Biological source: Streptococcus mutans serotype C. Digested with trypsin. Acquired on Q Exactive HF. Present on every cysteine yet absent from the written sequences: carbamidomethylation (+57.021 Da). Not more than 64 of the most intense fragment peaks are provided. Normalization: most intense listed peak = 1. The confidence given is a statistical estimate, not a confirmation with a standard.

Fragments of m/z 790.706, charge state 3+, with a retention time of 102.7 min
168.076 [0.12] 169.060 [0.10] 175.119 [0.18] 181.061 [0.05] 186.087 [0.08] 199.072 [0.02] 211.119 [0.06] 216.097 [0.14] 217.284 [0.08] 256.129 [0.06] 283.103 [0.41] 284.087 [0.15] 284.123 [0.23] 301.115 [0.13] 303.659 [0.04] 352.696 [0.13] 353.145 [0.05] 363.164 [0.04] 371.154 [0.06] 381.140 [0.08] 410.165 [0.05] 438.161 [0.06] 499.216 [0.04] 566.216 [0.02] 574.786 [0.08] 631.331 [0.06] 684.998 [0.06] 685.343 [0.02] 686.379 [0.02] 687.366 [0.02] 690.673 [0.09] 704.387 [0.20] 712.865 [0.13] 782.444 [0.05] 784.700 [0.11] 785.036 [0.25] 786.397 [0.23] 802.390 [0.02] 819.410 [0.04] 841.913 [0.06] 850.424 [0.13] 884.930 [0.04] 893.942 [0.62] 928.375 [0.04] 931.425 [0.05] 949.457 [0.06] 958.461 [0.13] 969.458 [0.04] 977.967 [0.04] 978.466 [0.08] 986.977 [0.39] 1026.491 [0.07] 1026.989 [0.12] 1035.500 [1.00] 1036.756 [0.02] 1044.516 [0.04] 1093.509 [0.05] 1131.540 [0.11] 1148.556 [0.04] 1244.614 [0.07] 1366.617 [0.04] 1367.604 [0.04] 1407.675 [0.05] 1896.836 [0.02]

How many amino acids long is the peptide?
Its length is 20 residues.

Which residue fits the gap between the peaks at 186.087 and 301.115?
Observed difference: 115.028. Matching residue: aspartate (D). Residue mass: 115.027.

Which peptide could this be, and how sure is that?
QGDPGESQFYLSLEDELMRR
Match probability: 0.99

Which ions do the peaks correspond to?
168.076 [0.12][b2-H2O] 169.060 [0.10][b2-NH3] 175.119 [0.18][y1] 181.061 [0.05][none] 186.087 [0.08][b2] 199.072 [0.02][none] 211.119 [0.06][none] 216.097 [0.14][int(SQ)] 217.284 [0.08][none] 256.129 [0.06][none] 283.103 [0.41][b3-H2O] 284.087 [0.15][b3-NH3] 284.123 [0.23][int(PGE)] 301.115 [0.13][b3] 303.659 [0.04][none] 352.696 [0.13][y5 2+] 353.145 [0.05][none] 363.164 [0.04][int(SQF)] 371.154 [0.06][int(PGES)] 381.140 [0.08][b4-NH3] 410.165 [0.05][none] 438.161 [0.06][b5-NH3] 499.216 [0.04][int(PGESQ)] 566.216 [0.02][b6-H2O] 574.786 [0.08][y9 2+] 631.331 [0.06][y10 2+] 684.998 [0.06][none] 685.343 [0.02][none] 686.379 [0.02][y5-H2O] 687.366 [0.02][y5-NH3] 690.673 [0.09][y17 3+] 704.387 [0.20][y5] 712.865 [0.13][y11 2+] 782.444 [0.05][none] 784.700 [0.11][parent-H2O 3+] 785.036 [0.25][parent-NH3 3+] 786.397 [0.23][y12 2+] 802.390 [0.02][y6-NH3] 819.410 [0.04][y6] 841.913 [0.06][y13-NH3 2+] 850.424 [0.13][y13 2+] 884.930 [0.04][y14-H2O 2+] 893.942 [0.62][y14 2+] 928.375 [0.04][b9-H2O] 931.425 [0.05][y7-NH3] 949.457 [0.06][y15-H2O 2+] 958.461 [0.13][y15 2+] 969.458 [0.04][none] 977.967 [0.04][y16-H2O 2+] 978.466 [0.08][y16-NH3 2+] 986.977 [0.39][y16 2+] 1026.491 [0.07][y17-H2O 2+] 1026.989 [0.12][y17-NH3 2+] 1035.500 [1.00][y17 2+] 1036.756 [0.02][none] 1044.516 [0.04][y8-NH3] 1093.509 [0.05][none] 1131.540 [0.11][y9-NH3] 1148.556 [0.04][y9] 1244.614 [0.07][y10-NH3] 1366.617 [0.04][none] 1367.604 [0.04][none] 1407.675 [0.05][y11-NH3] 1896.836 [0.02][none]